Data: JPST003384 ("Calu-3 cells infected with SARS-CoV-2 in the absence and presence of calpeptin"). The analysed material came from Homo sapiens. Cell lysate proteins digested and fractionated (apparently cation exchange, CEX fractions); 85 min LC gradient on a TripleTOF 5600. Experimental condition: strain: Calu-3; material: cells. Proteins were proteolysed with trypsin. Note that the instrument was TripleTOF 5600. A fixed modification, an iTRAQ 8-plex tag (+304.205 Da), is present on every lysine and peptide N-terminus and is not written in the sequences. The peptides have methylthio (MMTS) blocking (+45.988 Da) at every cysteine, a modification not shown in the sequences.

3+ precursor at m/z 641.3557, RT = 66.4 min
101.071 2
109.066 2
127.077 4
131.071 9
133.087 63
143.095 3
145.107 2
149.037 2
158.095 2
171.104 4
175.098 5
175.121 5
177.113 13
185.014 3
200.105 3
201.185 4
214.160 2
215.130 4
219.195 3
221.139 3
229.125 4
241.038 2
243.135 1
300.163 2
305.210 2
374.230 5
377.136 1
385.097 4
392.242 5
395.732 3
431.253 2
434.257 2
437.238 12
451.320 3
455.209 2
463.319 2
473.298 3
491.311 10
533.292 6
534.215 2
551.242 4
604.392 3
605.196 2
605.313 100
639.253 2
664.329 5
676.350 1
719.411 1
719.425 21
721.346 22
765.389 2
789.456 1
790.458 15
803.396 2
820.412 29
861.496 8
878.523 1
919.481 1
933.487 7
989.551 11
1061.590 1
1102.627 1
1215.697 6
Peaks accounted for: 175.121 y1 | 551.242 y4 | 664.329 y5 | 721.346 y6 | 820.412 y7 | 933.487 y8 | 392.242 b1 | 491.311 b2 | 604.392 b3 | 719.425 b4 | 790.458 b5 | 861.496 b6 | 989.551 b7 | 1102.627 b8 | 158.095 y1-NH3 | 534.215 y4-NH3 | 803.396 y7-NH3 | 473.298 b2-H2O | 463.319 a2 | 101.071 imm Q | 305.210 whole tag
Possible identities: {"SVLDAAQIVGLNCLR": "99%"}
Molecular formula: C75[13C]7H144N23[15N]O24S2 | Calculated monoisotopic mass: 1921.0432 Da | Mass error: +1.1 ppm | Share of listed intensity explained: 35% | Bond coverage: 12 of 14 | Source protein: Heat shock protein 105 kDa (HSPH1, Q92598) | Stretches of unproven order: N12-L14